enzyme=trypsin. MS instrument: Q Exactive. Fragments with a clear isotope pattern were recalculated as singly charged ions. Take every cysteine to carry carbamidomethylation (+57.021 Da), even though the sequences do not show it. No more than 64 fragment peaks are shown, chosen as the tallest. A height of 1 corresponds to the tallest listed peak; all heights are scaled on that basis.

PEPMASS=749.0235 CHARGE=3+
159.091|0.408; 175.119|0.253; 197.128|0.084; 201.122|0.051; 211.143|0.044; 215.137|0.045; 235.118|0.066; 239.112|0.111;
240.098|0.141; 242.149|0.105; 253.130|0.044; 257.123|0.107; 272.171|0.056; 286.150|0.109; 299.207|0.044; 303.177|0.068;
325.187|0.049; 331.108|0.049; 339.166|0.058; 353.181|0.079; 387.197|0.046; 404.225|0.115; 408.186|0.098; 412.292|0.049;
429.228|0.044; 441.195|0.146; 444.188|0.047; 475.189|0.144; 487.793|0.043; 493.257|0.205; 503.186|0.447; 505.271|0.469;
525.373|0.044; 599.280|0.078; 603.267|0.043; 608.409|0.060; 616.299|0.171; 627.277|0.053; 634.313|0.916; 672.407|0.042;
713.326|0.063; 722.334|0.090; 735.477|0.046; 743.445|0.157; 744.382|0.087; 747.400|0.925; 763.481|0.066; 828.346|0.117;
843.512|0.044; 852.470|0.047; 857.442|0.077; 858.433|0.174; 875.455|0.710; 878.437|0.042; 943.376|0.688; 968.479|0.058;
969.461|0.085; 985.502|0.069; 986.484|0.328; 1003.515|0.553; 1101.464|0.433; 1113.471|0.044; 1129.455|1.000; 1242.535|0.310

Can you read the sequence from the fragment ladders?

The precursor ion (m/z 749.0235, charge 3+) has a neutral mass of 2244.049 Da.

y ladder, read from the C-terminal end, beginning with water plus a proton (19.018):
y1 175.119: +156.101 = R
y2 303.177: +128.058 = Q
y3 404.225: +101.048 = T
y4 505.271: +101.046 = T
y5 634.313: +129.042 = E
y6 747.400: +113.087 = L/I
y7 875.455: +128.055 = Q
y8 1003.515: +128.060 = Q
Spacing between the final y ion and MH+: 1241.54 = a gap, not read here

From the N-terminus, the b series, with one proton (1.007) as its origin:
b 503.186: +502.179 = a gap, not read here
b 713.326: +210.140 = a gap that may be L/I + P (this step gives no order)
b 828.346: +115.020 = D
b 943.376: +115.030 = D
b 1129.455: +186.079 = W
b 1242.535: +113.080 = L/I

Putting the steps together: (502.179 Da)(210.140 Da)DDWLQQLETTQR. This is not a full sequence. Each L may be isoleucine.

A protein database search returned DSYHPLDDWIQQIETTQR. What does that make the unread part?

- DSYH: calculated 502.181, observed 502.179
- PL: calculated 210.137, observed 210.140
Calculated mass 2244.045 Da; observed 2244.049 Da.

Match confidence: very strong
Marked peaks: immonium W 159.091; y1 175.119; internal-PL 211.143; internal-HP 235.118; internal-IQ 242.149; internal-QQ 257.123; y2-NH3 286.150; y2 303.177; y3-NH3 387.197; y3 404.225; y7-H2O²⁺ 429.228; internal-PLDD 441.195; a4 475.189; y8-H2O²⁺ 493.257; b4 503.186; y4 505.271; y5-H2O 616.299; internal-PLDDW 627.277; y5 634.313; b6 713.326; y6 747.400; b7 828.346; y7-H2O 857.442; y7-NH3 858.433; y7 875.455; b8 943.376; y8-H2O 985.502; y8-NH3 986.484; y8 1003.515; a9 1101.464; b9 1129.455; b10 1242.535